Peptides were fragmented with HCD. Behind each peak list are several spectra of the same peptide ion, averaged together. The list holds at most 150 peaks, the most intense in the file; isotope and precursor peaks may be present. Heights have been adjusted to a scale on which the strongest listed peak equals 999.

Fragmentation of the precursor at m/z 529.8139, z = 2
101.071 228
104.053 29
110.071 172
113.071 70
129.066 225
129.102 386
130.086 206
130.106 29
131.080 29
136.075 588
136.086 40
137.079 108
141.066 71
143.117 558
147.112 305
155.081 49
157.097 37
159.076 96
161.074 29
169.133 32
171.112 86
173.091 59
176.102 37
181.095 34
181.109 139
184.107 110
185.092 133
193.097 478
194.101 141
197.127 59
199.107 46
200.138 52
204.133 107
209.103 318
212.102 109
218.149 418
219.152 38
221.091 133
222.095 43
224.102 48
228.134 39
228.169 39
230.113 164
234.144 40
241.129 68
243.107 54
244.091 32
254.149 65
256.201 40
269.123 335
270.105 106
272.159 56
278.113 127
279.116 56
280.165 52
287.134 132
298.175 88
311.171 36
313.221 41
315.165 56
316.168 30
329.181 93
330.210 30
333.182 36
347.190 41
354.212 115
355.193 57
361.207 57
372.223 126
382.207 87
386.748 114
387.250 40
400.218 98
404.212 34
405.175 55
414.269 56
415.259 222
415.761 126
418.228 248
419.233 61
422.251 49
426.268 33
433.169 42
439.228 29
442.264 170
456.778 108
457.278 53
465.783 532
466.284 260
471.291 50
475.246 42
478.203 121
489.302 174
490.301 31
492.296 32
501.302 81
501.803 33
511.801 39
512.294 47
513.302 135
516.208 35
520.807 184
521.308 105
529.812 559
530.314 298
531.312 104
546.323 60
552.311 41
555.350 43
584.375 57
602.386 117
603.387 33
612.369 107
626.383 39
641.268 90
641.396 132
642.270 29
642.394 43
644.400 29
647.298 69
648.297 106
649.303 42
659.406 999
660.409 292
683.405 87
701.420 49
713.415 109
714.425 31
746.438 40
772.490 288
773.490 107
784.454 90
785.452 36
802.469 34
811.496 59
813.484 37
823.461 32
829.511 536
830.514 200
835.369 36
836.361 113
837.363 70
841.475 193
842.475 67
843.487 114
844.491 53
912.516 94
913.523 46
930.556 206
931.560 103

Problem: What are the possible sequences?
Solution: VS[Carbamyl]GLIKAEAK, secure

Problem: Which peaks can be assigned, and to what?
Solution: y1-18 = 129.102; y1-17 = 130.086; y1-18 13C = 130.106; y1 = 147.112; y2-18 = 200.138; b2-18 = 212.102; y2 = 218.149; y2 13C = 219.152; b2 = 230.113; b3-18 = 269.123; b3 = 287.134; IKA internal = 313.221; y3-18 = 329.181; y6^2 = 330.210; y3 = 347.190; a4 = 372.223; b4-18 = 382.207; y7^2 = 386.748; y7^2 13C = 387.250; b4 = 400.218; y8^2 = 415.259; y8^2 13C = 415.761; y4 = 418.228; y4 13C = 419.233; IKAE internal = 442.264; b5 = 513.302; parent-18^2 = 520.807; parent-18^2 13C = 521.308; parent^2 = 529.812; parent^2 13C = 530.314; y5 = 546.323; b6 = 641.396; b6 13C = 642.394; y6 = 659.406; y6 13C = 660.409; y7 = 772.490; y7 13C = 773.490; y8-18 = 811.496; a8 = 813.484; b8-18 = 823.461; y8 = 829.511; y8 13C = 830.514; b8 = 841.475; b8 13C = 842.475; b9 = 912.516; b9 13C = 913.523

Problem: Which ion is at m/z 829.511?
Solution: The peak at m/z 829.511 belongs to y8, i.e. the last 8 residues (GLIKAEAK), charge 1+.